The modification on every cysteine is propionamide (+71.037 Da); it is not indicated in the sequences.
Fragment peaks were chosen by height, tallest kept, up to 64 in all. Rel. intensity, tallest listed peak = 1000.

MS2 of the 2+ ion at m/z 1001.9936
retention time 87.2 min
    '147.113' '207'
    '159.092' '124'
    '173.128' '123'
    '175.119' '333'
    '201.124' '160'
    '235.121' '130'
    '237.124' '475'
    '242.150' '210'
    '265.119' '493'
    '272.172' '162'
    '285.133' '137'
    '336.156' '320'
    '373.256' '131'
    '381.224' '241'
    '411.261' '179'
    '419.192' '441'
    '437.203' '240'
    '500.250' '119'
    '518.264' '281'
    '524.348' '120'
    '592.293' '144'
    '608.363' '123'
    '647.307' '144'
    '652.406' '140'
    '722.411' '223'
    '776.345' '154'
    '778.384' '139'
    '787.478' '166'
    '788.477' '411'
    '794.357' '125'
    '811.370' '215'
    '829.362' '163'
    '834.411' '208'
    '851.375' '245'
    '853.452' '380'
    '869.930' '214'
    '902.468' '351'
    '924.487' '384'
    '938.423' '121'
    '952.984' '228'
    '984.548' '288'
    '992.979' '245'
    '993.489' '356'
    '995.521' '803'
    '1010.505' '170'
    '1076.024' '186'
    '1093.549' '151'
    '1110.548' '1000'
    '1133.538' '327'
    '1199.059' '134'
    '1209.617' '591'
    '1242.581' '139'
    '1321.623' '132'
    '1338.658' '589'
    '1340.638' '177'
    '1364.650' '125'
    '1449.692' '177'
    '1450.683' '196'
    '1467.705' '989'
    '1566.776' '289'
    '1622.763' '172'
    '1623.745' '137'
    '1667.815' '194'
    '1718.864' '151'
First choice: TYATVEEVDAAMNARPHK [99%]
Molecular formula: C85H135N25O29S
Precursor error: +7.4 ppm
Matched intensity: 63%
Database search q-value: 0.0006
Termini: one end was not made by the enzyme
Order taken from the database: T1-Y2, A14-R15, P16-H17
Ion assignments: 147.113 -> y1, 381.224 -> y3, 608.363 -> y5, 722.411 -> y6, 853.452 -> y7, 924.487 -> y8, 995.521 -> y9, 1110.548 -> y10, 1209.617 -> y11, 1338.658 -> y12, 1467.705 -> y13, 1566.776 -> y14, 1667.815 -> y15, 834.411 -> y15++, 869.930 -> y16++, 265.119 -> b2, 336.156 -> b3, 437.203 -> b4, 794.357 -> b7, 1622.763 -> b15, 1321.623 -> y12-NH3, 1449.692 -> y13-H2O, 1450.683 -> y13-NH3, 419.192 -> b4-H2O, 518.264 -> b5-H2O, 647.307 -> b6-H2O, 776.345 -> b7-H2O, 237.124 -> a2, 992.979 -> parent-H2O++, 173.128 -> internal TV-CO, 201.124 -> internal TV, 235.121 -> internal PH

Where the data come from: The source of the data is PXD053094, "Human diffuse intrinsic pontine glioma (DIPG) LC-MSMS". The analysed material came from Homo sapiens. Sample details: material: anti-Flag immunoprecipitate from whole-cell lysate; extract: Flag affinity pull-down, SDS-PAGE gel bands. Protein cleavage by trypsin. Instrument = Q Exactive HF; fragmentation = HCD.